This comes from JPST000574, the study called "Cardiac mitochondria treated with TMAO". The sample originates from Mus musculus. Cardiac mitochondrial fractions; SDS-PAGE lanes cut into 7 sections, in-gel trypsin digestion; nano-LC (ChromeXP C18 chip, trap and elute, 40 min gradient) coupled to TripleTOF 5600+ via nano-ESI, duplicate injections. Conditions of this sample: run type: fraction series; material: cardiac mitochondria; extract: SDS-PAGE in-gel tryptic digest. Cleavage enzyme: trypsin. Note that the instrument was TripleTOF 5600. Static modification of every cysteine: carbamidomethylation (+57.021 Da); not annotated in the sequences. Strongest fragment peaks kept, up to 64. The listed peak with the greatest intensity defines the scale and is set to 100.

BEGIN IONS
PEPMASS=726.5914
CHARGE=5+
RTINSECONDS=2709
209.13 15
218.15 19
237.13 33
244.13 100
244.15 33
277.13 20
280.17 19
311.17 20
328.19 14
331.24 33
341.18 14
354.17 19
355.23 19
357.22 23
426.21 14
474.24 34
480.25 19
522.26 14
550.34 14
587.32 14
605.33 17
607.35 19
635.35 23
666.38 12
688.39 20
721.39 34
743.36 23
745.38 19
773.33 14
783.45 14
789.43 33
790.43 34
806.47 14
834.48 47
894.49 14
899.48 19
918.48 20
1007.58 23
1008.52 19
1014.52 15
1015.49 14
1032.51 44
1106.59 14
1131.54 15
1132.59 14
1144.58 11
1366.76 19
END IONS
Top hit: HVTVIGGGLM[+15.9949]GAGIAQVAAATGHTVVLVDQTEDILAK (prob. 90%)
Modified residues: oxidation on M10 | Molecular formula: C158H266N44O51S | Mass error: -2.4 ppm | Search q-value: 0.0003 | Measured neutral mass: 3627.921 Da
Explained peaks:
218.15 y2
331.24 y3
280.17 y5 2+
688.39 y6
789.43 y7
1032.51 y9
237.13 b2
550.34 b5
607.35 b6
721.39 b8
834.48 b9
899.48 y8-H2O
1014.52 y9-H2O
1015.49 y9-NH3
328.19 internal LVD